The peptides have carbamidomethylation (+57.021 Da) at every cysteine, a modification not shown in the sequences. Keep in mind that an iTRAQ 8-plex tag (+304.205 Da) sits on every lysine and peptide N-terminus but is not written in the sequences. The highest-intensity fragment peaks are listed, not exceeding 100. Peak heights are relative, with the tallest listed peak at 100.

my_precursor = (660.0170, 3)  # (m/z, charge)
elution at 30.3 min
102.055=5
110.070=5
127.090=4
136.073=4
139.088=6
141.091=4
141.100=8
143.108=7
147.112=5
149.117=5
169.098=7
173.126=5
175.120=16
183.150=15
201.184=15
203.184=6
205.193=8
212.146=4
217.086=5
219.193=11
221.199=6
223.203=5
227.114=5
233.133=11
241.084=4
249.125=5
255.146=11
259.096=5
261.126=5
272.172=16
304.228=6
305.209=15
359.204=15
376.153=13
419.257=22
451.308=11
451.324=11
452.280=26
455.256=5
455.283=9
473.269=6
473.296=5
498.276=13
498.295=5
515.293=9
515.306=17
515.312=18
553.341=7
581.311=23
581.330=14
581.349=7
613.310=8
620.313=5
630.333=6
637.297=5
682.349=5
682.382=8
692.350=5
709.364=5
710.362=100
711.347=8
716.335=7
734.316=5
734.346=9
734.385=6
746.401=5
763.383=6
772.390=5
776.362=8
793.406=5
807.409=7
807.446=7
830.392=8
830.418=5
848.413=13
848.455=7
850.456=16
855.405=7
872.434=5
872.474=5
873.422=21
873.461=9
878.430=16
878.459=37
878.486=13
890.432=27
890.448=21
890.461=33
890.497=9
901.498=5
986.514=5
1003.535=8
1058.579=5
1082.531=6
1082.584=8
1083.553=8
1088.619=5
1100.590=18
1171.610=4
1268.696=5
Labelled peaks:
- y1, 175.120
- y2, 272.172
- y4, 515.306
- y5, 630.333
- y6, 793.406
- y7, 890.448
- y8, 1003.535
- y9, 1100.590
- y10, 1171.610
- y11, 1268.696
- b1, 452.280
- b2, 581.330
- b3, 710.362
- b4, 807.409
- b5, 878.459
- y2-NH3, 255.146
- y4-NH3, 498.276
- y5-NH3, 613.310
- y6-NH3, 776.362
- y7-H2O, 872.434
- y7-NH3, 873.422
- y8-NH3, 986.514
- y9-H2O, 1082.584
- y9-NH3, 1083.553
- b3-H2O, 692.350
- a3, 682.382
- internal PYD, 376.153
- internal PYDSRP, 716.335
- imm(E), 102.055
- imm(Y), 136.073
Leading candidate: FEEPAPLPYDSRPR
Estimated probability: 99%
Not ruled out: none close
PTMs: only the fixed ones; Error: +1.5 ppm; Matched intensity: 42%; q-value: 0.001; Protein match: Tight junction protein 1 (TJP1, A0ABI7WLL3); Location: 1358-1371; Protein's organism: Felis catus; Stretches of unproven order: S11-R12

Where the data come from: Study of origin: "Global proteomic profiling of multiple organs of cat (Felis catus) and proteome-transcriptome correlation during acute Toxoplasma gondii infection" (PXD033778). organism=Felis catus. The sample: time: 7 days post-infection. The enzyme used for digestion was trypsin. Recorded on TripleTOF 5600.